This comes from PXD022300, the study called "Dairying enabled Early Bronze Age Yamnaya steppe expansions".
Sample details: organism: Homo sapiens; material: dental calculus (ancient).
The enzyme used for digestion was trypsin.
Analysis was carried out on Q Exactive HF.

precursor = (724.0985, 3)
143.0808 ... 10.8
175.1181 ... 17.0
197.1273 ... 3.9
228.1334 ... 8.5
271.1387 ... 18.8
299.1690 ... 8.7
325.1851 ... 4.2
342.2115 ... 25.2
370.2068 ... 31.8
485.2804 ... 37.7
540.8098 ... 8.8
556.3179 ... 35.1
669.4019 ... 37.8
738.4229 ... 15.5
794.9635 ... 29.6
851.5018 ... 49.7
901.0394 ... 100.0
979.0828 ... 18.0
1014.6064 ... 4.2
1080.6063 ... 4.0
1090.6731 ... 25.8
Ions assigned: 175.1181 y1, 485.2804 y5, 556.3179 y6, 669.4019 y7, 1080.6063 y12, 540.8098 y12(2+), 738.4229 y16(2+), 794.9635 y17(2+), 851.5018 y18(2+), 901.0394 y19(2+), 979.0828 y21(2+), 1014.6064 y22(2+), 143.0808 b2, 271.1387 b4, 370.2068 b5, 1090.6731 b12, 342.2115 a5, 197.1273 int. PV, 228.1334 int. AGV, 299.1690 int. AAGV
Potential peptides:
1) AAAGVVLLRPAAPGTGVIAGGPVR, 99%
Mods: none | Monoisotopic mass: 2169.2746 Da | Precursor error: -0.4 ppm | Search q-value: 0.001 | Observed mass: 2169.274 Da | Order not shown by the fragments: R9-A12, P13-V17, G20-V23